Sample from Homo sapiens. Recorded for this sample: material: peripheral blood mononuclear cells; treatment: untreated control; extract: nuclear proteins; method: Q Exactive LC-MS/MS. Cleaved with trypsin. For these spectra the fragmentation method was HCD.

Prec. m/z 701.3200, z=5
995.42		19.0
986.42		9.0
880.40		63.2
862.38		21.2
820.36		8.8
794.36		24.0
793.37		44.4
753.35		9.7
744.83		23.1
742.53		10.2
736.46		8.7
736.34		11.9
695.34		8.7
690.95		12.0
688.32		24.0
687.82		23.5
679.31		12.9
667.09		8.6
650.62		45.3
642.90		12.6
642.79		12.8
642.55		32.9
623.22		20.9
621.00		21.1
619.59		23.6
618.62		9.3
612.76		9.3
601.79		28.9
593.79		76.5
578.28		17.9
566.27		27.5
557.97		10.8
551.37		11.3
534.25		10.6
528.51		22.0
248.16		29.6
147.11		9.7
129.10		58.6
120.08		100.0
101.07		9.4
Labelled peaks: 147.11 y1 | 248.16 y2 | 578.28 y5 | 736.34 y7 | 793.37 y8 | 880.40 y9 | 566.27 b11 2+ | 601.79 b12 2+ | 687.82 b14 2+ | 744.83 b15 2+ | 129.10 y1-H2O | 862.38 y9-H2O | 679.31 b14-NH3 2+ | 986.42 b20-NH3 2+ | 101.07 Imm-Q | 120.08 Imm-F | 688.32 b14 2+ isotope
Peptide call: SSSKDSRPSQAAGDNQGDEAKEQTFSGGTSQDTK at M+1 (confidence 85%)
Modifications: none
Protein match: Thyroid hormone receptor-associated protein 3 (THRAP3, Q9Y2W1)
Position in protein: 182-215
Protein's organism: Homo sapiens
Precursor neutral mass: 3501.564 Da (M+1 peak)
Order not fixed by the main ion series: S1-A11, G13-D14, Q16-F25, G28-T29, S30-D32